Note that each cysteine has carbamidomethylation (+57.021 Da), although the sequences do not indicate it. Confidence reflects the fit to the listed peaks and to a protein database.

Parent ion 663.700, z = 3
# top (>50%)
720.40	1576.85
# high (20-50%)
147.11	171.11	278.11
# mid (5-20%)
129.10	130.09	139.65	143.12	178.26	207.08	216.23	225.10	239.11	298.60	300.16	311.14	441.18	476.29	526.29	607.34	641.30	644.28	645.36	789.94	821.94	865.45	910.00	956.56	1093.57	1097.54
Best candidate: VAELHGALNQPQRLDSLK - probable
Modified residues: none
Elemental formula: C86H145N27O27
Theoretical neutral mass: 1988.0803 Da
Explained intensity: 61%
Bonds covered: 8 of 17
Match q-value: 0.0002
Neutral mass: 1988.078 Da
Labelled peaks: 1576.85 is y14, 720.40 is y13++, 171.11 is b2, 147.11 is y1, 300.16 is b3, 865.45 is b16++, 129.10 is y1-H2O, 143.12 is a2, 956.56 is y8, 130.09 is y1-NH3, 821.94 is b15++, 910.00 is y16++

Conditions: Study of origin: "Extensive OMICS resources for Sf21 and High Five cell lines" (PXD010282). Organisms in this study: Spodoptera frugiperda and Trichoplusia ni. The enzyme used for digestion was trypsin. These are deconvoluted peaks, so an ion of higher charge, the precursor included, can appear at its 1+ m/z.